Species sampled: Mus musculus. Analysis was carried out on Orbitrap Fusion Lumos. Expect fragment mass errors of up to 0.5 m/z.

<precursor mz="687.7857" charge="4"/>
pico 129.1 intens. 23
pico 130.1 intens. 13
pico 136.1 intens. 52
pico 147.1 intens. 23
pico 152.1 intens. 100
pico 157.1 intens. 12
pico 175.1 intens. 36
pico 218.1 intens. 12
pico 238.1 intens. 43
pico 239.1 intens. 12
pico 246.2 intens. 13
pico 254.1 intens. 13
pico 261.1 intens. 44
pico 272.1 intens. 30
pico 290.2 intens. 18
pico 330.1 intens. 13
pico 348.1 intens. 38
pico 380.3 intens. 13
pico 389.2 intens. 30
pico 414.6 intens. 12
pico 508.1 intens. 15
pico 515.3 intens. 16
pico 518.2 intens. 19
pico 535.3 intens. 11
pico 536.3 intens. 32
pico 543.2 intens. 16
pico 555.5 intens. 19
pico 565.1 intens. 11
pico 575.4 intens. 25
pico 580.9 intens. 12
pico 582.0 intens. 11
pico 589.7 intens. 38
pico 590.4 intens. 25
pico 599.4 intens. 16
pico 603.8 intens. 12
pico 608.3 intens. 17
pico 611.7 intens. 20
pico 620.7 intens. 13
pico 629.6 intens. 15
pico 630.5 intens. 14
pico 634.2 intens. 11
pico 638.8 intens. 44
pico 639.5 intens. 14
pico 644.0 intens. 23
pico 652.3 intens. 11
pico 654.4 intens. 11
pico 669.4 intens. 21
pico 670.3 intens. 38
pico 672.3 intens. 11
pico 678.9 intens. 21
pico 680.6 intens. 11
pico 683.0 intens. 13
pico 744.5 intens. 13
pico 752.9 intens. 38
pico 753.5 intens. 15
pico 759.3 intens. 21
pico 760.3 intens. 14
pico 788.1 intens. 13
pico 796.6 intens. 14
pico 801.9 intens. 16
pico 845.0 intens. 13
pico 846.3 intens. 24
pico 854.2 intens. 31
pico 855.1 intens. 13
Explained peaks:
175.1 → y1 +R
290.2 → y2 +D
389.2 → y3 +V
518.2 → y4 +E
575.4 → y5 +G
254.1 → b2 +RP
608.3 → b5 +KPE
801.9 → b14(2+)
157.1 → y1-H2O
759.3 → y7-H3PO4
846.3 → y8-H3PO4
565.1 → b10-H3PO4(2+)
796.6 → b15-H3PO4(2+)
854.2 → b16-H3PO4(2+)
129.1 → a1
744.5 → b13(2+) or b20(3+)
752.9 → b14-H3PO4(2+) or y14-H2O(2+)
Likeliest peptide: RPKPERPPS[+79.9663]TSSSDSDSDS[+79.9663]GEVDR (prob. 50%) / RPKPERPPST[+79.9663]SSSDSDSDS[+79.9663]GEVDR (prob. 35%)
Neutral mass: 2747.114 Da